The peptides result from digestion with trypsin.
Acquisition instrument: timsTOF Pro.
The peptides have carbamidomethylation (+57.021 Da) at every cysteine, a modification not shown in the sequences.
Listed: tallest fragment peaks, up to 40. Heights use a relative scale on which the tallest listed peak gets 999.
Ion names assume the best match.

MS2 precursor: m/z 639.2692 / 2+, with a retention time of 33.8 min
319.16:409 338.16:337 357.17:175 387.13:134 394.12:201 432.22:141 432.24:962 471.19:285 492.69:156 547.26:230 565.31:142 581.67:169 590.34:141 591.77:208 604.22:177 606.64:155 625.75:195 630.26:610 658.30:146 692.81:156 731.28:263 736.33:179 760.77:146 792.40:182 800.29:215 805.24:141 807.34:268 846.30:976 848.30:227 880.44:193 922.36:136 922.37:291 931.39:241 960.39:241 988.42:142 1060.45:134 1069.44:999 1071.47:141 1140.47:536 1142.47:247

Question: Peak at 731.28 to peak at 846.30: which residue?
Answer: The residue mass of aspartate (D) is 115.03, which matches the gap of 115.02.

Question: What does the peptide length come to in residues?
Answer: Length: 11 residues.

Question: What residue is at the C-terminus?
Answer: The residue is lysine (K).

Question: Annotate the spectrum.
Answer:
319.16,y3
432.24,y4
547.26,y5
807.34,y7
922.37,y8
1069.44,y9
1140.47,y10
471.19,b4
731.28,b6
846.30,b7
658.30,y6-H2O
338.16,b3-H2O
630.26,precursor-H2O++

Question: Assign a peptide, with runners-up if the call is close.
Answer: {"HAFDMEDLGDK": "almost certain"}

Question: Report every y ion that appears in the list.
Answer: y3, y4, y5, y7, y8, y9 and y10.

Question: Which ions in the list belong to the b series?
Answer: b4, b6 and b7.

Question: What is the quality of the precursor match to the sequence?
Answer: Calculation gives m/z 639.2770, hence an error of -12.2 ppm.

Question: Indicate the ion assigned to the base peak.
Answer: Ion: y9. m/z: 1069.44. Corresponds to the last 9 residues (FDMEDLGDK), charge 1+.